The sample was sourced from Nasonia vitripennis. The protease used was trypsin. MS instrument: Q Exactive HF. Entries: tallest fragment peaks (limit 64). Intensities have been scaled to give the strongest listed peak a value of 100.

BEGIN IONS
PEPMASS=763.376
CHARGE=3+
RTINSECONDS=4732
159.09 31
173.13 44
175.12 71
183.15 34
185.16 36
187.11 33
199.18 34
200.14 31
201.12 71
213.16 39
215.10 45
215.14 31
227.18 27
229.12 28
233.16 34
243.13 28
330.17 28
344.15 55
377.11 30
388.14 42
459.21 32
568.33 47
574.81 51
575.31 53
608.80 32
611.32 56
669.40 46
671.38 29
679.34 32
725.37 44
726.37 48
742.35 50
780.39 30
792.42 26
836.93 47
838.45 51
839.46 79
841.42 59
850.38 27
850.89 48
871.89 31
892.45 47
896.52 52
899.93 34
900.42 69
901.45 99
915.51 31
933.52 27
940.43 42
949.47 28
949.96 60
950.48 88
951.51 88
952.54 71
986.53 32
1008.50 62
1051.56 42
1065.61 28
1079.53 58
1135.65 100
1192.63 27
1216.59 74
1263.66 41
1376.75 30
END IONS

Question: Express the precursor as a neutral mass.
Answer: Applying (m/z − 1.00728) × 3 yields 2287.106 Da.

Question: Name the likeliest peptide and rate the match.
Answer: SGQDVEIETLHESALFIEDR
Chance of being right: 0.99
Close rivals: none in contention

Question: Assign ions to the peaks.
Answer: 175.12 (y1) | 344.15 (int(DVE)) | 388.14 (b4) | 608.80 (y10++) | 679.34 (y5) | 780.39 (y13++) | 792.42 (y6) | 836.93 (y14++) | 892.45 (y15-H2O++) | 901.45 (y15++) | 1008.50 (y17++) | 1079.53 (y9) | 1216.59 (y10)

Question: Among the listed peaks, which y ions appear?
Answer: y1, y5, y6, y9, y10, y13, y14, y15 and y17.

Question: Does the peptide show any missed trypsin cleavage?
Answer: Missed sites: 0.

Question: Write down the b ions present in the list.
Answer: b4.

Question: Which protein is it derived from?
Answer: Palmitoyl-protein thioesterase 1 (100119614, A0A7M7G4X0), residues 246 to 265.